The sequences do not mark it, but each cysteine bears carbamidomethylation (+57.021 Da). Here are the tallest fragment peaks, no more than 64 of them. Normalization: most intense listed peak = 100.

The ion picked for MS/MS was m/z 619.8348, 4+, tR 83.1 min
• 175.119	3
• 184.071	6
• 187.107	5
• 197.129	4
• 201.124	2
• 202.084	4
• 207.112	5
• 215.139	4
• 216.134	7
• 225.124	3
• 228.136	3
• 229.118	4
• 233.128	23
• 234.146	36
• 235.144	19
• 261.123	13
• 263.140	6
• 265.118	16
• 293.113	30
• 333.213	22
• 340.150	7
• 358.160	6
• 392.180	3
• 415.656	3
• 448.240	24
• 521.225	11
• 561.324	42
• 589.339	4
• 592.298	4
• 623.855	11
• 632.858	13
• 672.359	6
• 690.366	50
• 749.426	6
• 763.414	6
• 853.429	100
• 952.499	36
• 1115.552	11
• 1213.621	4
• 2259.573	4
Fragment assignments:
y2+ 234.146
y3+ 333.213
y4+ 448.240
y5+ 561.324
y6+ 690.366
y7+ 853.429
y8+ 952.499
y9+ 1115.552
b10++ 589.339
b11++ 632.858
y2-H2O+ 216.134
y6-H2O+ 672.359
b11-H2O++ 623.855
internal NS-H2O 184.071
internal VS 187.107
internal LD-CO 201.124
internal NS 202.084
internal LN 228.136
internal LD 229.118
internal PY-CO 233.128
internal YV-CO 235.144
internal PY 261.123
internal YV 263.140
internal YE-CO 265.118
internal YE 293.113
internal ELD-H2O 340.150
internal ELD 358.160
internal VYE 392.180
internal YELD 521.225
Proposed peptide: RVRPIAQELNSPYVYELDVSK
Assignment confidence: firm
Competing matches: nothing close
PTMs: none; Calculated monoisotopic mass: 2475.3122 Da; Precursor error: -0.8 ppm; Cleavages seen: 10 of 20; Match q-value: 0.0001; Organism: Helicobacter pylori; Residues the ladder does not order: R1-N10, S20-K21

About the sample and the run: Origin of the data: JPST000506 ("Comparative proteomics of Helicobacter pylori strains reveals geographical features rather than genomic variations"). Sample conditions: organism: Helicobacter pylori. Enzyme: trypsin.